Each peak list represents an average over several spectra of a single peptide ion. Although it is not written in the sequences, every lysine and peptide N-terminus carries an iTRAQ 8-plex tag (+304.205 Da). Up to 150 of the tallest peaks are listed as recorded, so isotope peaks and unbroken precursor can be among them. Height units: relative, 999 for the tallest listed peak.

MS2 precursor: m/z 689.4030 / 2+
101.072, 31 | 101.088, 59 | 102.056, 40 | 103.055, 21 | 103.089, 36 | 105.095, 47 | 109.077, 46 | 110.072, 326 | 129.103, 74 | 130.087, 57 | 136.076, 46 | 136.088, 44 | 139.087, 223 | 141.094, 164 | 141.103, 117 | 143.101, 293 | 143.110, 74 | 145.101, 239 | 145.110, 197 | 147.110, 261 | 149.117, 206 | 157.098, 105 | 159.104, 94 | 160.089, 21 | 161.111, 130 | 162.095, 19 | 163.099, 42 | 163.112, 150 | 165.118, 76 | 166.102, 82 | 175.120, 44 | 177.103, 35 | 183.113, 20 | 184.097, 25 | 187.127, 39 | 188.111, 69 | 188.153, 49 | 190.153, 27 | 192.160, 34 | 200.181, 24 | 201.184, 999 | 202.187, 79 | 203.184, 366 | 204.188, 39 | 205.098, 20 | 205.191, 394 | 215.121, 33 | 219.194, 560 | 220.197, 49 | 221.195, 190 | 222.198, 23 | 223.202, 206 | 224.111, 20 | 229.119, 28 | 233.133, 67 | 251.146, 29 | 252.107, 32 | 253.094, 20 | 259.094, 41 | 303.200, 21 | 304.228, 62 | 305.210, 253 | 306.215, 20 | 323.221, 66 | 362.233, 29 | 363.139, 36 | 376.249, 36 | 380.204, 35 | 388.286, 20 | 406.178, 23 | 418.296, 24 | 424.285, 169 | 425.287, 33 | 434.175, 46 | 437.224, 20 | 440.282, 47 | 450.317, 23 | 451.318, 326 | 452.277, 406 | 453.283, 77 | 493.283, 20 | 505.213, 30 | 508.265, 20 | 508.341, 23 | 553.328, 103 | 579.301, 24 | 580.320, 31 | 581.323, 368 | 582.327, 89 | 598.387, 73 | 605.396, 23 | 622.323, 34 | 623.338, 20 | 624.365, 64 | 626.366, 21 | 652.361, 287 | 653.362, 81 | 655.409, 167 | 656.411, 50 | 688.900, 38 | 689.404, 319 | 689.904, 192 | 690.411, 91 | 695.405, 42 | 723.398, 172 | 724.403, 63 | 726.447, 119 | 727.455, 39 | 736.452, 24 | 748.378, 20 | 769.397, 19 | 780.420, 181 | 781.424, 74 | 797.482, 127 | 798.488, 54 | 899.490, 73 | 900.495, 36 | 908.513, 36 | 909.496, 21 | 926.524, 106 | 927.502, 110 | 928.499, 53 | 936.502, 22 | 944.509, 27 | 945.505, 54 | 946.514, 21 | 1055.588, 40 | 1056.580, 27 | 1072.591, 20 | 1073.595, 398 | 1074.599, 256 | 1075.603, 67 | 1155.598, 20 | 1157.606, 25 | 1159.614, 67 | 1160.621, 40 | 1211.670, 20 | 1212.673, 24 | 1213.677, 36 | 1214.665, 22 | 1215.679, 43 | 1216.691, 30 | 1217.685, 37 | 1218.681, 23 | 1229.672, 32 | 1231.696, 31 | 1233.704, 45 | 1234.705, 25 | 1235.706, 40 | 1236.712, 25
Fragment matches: 451.32 = y1 +K; 598.39 = y2 +F; 655.41 = y3 +G; 726.45 = y4 +A; 797.48 = y5 +A; 926.52 = y6 +E; 452.28 = b1 +F; 581.32 = b2 +E; 652.36 = b3 +A; 723.40 = b4 +A; 780.42 = b5 +G; 908.51 = y6-H2O; 424.29 = a1; 553.33 = a2; 624.37 = a3; 695.41 = a4; 689.40 = precursor(2+); 102.06 = imm(E); 305.21 = intact tag; 306.22 = intact tag 13C; 425.29 = a1 13C; 453.28 = b1 13C; 582.33 = b2 13C; 653.36 = b3 13C; 656.41 = y3 13C; 689.90 = precursor(2+) 13C; 690.41 = precursor(2+) 13C2; 724.40 = b4 13C; 727.46 = y4 13C; 781.42 = b5 13C; 798.49 = y5 13C
Ranking: {"FEAAGFK": "99%"}
Formula: C51[13C]14H100N14[15N]2O16
Protein's organism: Escherichia coli

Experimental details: Sampled organism(s): Escherichia coli. The spectra were recorded with HCD fragmentation.